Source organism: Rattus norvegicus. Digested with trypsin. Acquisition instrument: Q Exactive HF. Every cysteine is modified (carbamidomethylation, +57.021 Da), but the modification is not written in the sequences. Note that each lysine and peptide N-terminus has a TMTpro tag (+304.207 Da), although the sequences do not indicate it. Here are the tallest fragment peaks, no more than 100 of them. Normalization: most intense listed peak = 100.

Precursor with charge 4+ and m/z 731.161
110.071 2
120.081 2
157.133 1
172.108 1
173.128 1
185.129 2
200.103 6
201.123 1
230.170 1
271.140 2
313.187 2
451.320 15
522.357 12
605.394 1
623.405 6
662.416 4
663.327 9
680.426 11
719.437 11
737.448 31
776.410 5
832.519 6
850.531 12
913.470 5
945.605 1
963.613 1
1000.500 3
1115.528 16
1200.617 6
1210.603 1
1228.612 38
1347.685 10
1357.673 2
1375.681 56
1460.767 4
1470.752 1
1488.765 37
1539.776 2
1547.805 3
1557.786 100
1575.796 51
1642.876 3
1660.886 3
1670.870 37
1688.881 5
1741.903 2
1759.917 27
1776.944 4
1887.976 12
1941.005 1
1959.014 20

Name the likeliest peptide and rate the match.
DGADIHSDLFISIAQAILGGTAK, 99%

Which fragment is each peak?
110.071 immonium H | 120.081 immonium F | 157.133 internal IA-CO | 172.108 internal AQ-CO | 173.128 internal IS-CO | 185.129 internal IA | 200.103 internal AQ | 201.123 internal IS | 271.140 internal AQA | 313.187 internal IAQ | 451.320 y1 | 522.357 y2 | 605.394 y3-H2O | 623.405 y3 | 662.416 y4-H2O | 663.327 b4 | 680.426 y4 | 719.437 y5-H2O | 737.448 y5 | 776.410 b5 | 832.519 y6-H2O | 850.531 y6 | 913.470 b6 | 945.605 y7-H2O | 963.613 y7 | 1000.500 b7 | 1115.528 b8 | 1200.617 a9 | 1210.603 b9-H2O | 1228.612 b9 | 1347.685 a10 | 1357.673 b10-H2O | 1375.681 b10 | 1460.767 a11 | 1470.752 b11-H2O | 1488.765 b11 | 1547.805 a12 | 1557.786 b12-H2O | 1575.796 b12 | 1660.886 a13 | 1670.870 b13-H2O | 1688.881 b13 | 1741.903 b14-H2O | 1759.917 b14 | 1887.976 b15 | 1941.005 b16-H2O | 1959.014 b16